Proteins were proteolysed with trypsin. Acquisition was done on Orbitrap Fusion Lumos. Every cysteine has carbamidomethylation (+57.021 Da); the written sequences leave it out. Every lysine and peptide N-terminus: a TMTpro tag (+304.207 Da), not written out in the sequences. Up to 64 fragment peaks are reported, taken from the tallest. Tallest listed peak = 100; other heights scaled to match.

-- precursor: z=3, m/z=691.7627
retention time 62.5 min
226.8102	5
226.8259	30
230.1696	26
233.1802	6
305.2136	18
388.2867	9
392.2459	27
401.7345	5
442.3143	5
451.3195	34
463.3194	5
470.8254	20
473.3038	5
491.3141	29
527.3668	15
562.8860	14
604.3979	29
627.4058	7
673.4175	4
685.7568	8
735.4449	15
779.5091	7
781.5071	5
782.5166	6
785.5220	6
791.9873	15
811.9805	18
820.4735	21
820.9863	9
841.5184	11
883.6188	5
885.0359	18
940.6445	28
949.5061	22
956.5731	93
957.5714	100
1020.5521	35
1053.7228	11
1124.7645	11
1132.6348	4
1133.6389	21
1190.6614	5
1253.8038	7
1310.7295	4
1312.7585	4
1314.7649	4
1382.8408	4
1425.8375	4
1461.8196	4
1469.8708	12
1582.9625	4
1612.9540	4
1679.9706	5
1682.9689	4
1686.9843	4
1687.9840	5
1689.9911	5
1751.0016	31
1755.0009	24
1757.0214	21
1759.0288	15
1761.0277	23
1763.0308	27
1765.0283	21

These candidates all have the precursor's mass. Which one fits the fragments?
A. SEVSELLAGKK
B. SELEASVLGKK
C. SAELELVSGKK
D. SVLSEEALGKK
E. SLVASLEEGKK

It is D, SVLSEEALGKK. Looking at matched b and y ions, we get 13 for A, 13 for B, 10 for C, 26 for D and 13 for E.

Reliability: very high, 99%
Fragment matches: intact tag (305.2136); b1 (392.2459); y2(2+) (442.3143); y1 (451.3195); a2 (463.3194); y3(2+) (470.8254); b2-H2O (473.3038); b2 (491.3141); y4(2+) (527.3668); y5(2+) (562.8860); b3 (604.3979); y6(2+) (627.4058); b4-H2O (673.4175); prec-H2O(3+) (685.7568); y8(2+) (735.4449); y9(2+) (791.9873); b10(2+) (811.9805); b5 (820.4735); y10(2+) (841.5184); y2 (883.6188); y3 (940.6445); b6 (949.5061); b7 (1020.5521); y4 (1053.7228); y5 (1124.7645); b8 (1133.6389); b9 (1190.6614); y6 (1253.8038); y7 (1382.8408); y8 (1469.8708); y9 (1582.9625)